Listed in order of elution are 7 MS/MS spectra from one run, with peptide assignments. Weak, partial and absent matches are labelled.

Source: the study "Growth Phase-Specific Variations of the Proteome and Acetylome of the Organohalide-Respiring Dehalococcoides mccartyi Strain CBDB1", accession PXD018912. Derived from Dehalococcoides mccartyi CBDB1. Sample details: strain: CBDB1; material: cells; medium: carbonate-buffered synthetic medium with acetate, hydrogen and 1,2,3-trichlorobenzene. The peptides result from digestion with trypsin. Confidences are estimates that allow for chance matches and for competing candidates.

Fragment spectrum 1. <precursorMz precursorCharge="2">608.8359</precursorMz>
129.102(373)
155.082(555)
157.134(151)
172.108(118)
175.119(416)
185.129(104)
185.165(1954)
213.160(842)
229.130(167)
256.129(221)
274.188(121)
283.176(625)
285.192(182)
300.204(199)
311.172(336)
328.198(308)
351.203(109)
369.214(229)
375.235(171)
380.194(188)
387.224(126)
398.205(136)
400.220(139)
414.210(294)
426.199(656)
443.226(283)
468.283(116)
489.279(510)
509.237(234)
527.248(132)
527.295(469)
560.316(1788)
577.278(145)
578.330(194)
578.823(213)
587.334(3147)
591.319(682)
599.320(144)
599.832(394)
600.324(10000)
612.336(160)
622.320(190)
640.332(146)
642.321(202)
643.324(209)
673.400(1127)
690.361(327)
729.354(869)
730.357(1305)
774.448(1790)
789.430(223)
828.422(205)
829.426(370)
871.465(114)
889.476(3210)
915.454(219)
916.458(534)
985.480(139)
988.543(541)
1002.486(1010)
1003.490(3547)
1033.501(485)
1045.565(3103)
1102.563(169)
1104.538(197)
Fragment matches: 175.119 = y1 +R, 274.188 = y2 +V, 375.235 = y3 +T, 489.279 = y4 +N, 560.316 = y5 +A, 673.400 = y6 +L, 774.448 = y7 +T, 889.476 = y8 +D, 988.543 = y9 +V, 1045.565 = y10 +G, 172.108 = b1 +[+43.0058]-K, 229.130 = b2 +G, 328.198 = b3 +V, 443.226 = b4 +D, 871.465 = y8-H2O, 311.172 = b3-NH3, 426.199 = b4-NH3, 527.248 = b5-NH3, 640.332 = b6-NH3, 300.204 = a3, 599.832 = prec-H2O(2+), 600.324 = prec-NH3(2+), 157.134 = internal LA-CO, 185.129 = internal LA, 400.220 = internal TLAN
Sequence: [+43.0058]-KGVDTLANTVR
Confidence: 85%
Close rivals: none in contention
Modified residues: carbamylation on the N-terminus
Calculated monoisotopic mass: 1215.6571 Da
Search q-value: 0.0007

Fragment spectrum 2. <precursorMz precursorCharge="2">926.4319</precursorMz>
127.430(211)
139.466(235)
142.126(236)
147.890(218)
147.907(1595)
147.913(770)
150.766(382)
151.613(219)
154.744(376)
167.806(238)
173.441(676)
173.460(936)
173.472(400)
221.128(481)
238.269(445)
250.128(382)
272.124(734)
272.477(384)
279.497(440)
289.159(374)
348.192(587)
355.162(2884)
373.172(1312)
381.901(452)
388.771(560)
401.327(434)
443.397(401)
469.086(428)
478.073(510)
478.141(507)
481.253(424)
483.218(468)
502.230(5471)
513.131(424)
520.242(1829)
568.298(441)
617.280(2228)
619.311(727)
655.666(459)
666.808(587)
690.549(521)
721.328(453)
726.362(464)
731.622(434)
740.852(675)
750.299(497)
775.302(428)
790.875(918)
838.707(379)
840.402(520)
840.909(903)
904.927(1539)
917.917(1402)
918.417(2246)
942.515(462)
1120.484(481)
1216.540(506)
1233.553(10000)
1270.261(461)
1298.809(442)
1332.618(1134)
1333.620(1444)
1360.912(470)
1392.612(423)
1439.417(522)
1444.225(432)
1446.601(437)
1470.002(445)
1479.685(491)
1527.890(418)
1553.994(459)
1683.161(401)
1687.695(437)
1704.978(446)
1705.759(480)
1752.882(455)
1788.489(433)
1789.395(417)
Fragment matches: 721.328 = y5, 1233.553 = y10, 617.280 = y10(2+), 1332.618 = y11 +V, 666.808 = y11(2+), 1479.685 = y12 +F, 790.875 = y13(2+) +T, 840.402 = y14(2+) +V, 272.124 = b2 +[+43.0058]-EV, 373.172 = b3 +T, 520.242 = b4 +F, 619.311 = b5 +V, 1705.759 = b14, 1216.540 = y10-NH3, 355.162 = b3-H2O, 502.230 = b4-H2O, 917.917 = prec-NH3(2+), 348.192 = internal VTF, 840.909 = y14(2+) M+1, 918.417 = prec-NH3(2+) M+1, 1333.620 = y11 M+1
Sequence: [+43.0058]-EVTFVPETANREC[+57.0215]EK
Confidence: 90%
Close rivals: none in contention
Modified residues: carbamylation on the N-terminus and carbamidomethylation on C13
Calculated monoisotopic mass: 1850.8469 Da
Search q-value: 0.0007

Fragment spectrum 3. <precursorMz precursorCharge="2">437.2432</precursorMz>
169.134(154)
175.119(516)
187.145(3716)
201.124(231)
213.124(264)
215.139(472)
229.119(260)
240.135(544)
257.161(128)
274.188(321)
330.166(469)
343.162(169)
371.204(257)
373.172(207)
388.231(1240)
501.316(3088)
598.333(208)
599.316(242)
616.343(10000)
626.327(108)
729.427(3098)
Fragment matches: 175.119 = y1 +R, 274.188 = y2 +V, 388.231 = y3 +N, 501.316 = y4 +L, 616.343 = y5 +D, 729.427 = y6 +I, 373.172 = b3 +[+43.0058]-TID, 257.161 = y2-NH3, 371.204 = y3-NH3, 598.333 = y5-H2O, 599.316 = y5-NH3, 240.135 = b2-H2O, 201.124 = internal ID-CO, 229.119 = internal ID, 343.162 = internal DLN
Sequence: [+43.0058]-TIDLNVR
Confidence: 90%
Close rivals: none in contention
Modified residues: carbamylation on the N-terminus
Calculated monoisotopic mass: 872.4716 Da
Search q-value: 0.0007

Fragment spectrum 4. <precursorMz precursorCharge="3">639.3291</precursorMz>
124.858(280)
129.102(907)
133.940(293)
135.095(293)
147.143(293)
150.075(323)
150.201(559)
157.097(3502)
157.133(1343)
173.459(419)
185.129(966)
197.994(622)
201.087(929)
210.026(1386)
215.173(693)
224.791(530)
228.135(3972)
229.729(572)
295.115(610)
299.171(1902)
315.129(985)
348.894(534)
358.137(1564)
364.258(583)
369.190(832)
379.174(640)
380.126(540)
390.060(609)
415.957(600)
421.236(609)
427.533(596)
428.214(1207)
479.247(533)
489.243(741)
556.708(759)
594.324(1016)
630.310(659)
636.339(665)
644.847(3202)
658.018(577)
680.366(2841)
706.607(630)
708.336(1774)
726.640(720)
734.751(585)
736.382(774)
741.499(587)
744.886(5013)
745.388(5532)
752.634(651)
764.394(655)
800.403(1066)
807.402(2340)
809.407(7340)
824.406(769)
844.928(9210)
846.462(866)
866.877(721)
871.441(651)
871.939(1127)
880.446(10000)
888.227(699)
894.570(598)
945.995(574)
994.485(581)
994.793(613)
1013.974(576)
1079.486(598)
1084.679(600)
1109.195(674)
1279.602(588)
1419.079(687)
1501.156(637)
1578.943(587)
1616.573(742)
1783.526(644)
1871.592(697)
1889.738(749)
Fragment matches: 846.462 = y8, 594.324 = y11(2+) +NRA, 644.847 = y12(2+) +T, 680.366 = y13(2+) +A, 744.886 = y14(2+) +E, 809.407 = y15(2+) +E, 844.928 = y16(2+) +A, 880.446 = y17(2+) +A, 157.097 = b1 +[+43.0058]-L, 228.135 = b2 +A, 299.171 = b3 +A, 428.214 = b4 +E, 636.339 = y12-NH3(2+), 800.403 = y15-H2O(2+), 871.441 = y17-H2O(2+), 871.939 = y17-NH3(2+), 129.102 = a1, 157.133 = internal AL-CO, 185.129 = internal AL, 201.087 = internal AE, 745.388 = y14(2+) M+1
Sequence: [+43.0058]-LAAEEATNRADEVALTAK
Confidence: 40%
Close rivals: none in contention

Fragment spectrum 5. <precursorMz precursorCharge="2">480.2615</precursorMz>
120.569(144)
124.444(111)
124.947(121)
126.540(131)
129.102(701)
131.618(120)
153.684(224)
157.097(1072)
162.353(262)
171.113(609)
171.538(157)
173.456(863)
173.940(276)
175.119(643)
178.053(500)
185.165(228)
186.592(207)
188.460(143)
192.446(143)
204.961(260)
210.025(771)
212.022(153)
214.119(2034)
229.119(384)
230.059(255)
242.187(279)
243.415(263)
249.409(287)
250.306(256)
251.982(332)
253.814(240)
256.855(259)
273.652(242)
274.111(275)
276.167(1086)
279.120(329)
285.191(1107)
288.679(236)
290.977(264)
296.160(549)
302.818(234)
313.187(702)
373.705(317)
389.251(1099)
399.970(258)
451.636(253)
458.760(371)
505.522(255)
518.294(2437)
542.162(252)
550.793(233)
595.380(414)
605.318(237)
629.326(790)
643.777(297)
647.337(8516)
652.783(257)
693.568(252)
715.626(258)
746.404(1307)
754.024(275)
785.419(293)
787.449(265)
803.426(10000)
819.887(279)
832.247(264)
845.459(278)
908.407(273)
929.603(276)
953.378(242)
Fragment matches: 175.119 = y1 +R, 276.167 = y2 +T, 389.251 = y3 +I, 518.294 = y4 +E, 647.337 = y5 +E, 746.404 = y6 +V, 373.705 = y6(2+), 803.426 = y7 +G, 157.097 = b1 +[+43.0058]-L, 214.119 = b2 +G, 313.187 = b3 +V, 629.326 = y5-H2O, 129.102 = a1, 285.191 = a3, 229.119 = internal VE
Sequence: [+43.0058]-LGVEEITR
Confidence: 80%
Close rivals: none in contention

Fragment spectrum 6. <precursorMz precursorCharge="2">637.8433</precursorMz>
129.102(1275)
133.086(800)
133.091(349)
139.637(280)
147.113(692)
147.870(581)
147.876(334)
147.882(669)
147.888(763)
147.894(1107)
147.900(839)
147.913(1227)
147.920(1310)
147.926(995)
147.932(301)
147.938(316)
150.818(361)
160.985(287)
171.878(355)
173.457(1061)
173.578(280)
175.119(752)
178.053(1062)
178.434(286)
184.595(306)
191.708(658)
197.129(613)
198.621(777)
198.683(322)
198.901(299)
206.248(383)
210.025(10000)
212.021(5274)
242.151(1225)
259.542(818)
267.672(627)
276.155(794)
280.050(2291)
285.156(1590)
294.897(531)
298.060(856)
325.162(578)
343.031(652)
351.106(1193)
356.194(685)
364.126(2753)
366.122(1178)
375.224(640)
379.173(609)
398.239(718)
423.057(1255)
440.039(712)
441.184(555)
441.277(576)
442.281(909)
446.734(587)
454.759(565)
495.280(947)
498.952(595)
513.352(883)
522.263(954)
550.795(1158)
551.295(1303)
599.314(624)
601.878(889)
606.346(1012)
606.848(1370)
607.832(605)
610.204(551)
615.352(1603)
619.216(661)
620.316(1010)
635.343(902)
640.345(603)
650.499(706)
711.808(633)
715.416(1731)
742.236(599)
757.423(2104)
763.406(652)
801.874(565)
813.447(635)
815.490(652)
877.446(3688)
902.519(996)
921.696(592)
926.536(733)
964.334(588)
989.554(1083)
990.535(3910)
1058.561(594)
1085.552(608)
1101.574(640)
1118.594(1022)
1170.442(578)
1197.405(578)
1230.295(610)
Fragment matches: 147.113 = y1 +K, 276.155 = y2 +E, 375.224 = y3 +V, 522.263 = y4 +M[+15.9949], 635.343 = y5 +L, 763.406 = y6 +Q, 877.446 = y7 +N, 990.535 = y8 +L, 1118.594 = y9 +Q, 285.156 = b2 +[+43.0058]-IQ, 398.239 = b3 +L, 640.345 = b5 +NQ, 813.447 = y7-CH4SO, 926.536 = y8-CH4SO, 1101.574 = y9-NH3, 550.795 = y9-H2O(2+), 129.102 = a1, 551.295 = y9-H2O(2+) M+1
Sequence: [+43.0058]-IQLNQLM[+15.9949]VEK
Confidence: 90%
Close rivals: none in contention
Modified residues: carbamylation on the N-terminus and oxidation on M7
Calculated monoisotopic mass: 1273.6700 Da
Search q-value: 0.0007

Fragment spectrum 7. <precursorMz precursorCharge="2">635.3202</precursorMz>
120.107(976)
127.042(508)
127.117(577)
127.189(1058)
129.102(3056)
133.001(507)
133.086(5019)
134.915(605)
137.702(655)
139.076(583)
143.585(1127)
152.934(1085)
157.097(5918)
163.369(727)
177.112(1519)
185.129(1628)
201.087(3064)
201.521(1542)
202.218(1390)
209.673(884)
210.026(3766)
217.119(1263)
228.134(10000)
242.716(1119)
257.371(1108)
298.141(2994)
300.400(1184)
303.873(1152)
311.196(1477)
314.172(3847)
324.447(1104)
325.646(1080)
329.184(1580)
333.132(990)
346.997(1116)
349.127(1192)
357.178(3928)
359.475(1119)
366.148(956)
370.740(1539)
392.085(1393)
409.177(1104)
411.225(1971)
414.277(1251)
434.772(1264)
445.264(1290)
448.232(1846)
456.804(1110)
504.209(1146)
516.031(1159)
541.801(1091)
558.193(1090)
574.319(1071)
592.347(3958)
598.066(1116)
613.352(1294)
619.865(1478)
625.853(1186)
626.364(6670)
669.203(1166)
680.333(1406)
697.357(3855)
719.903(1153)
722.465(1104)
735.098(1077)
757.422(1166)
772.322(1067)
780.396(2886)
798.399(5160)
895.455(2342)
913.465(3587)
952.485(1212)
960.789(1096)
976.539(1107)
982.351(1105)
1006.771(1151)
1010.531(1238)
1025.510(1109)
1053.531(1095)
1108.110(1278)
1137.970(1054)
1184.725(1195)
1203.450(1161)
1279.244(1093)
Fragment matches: 217.119 = y2 +TP, 913.465 = y9, 157.097 = b1 +[+43.0058]-L, 228.134 = b2 +A, 357.178 = b3 +E, 1053.531 = b10, 798.399 = y8-H2O, 895.455 = y9-H2O, 129.102 = a1, 329.184 = a3, 298.141 = internal AEP, 314.172 = internal AEL, 411.225 = internal PAEL
Sequence: [+43.0058]-LAEPAELSQATP
Confidence: 35%
Close rivals: none in contention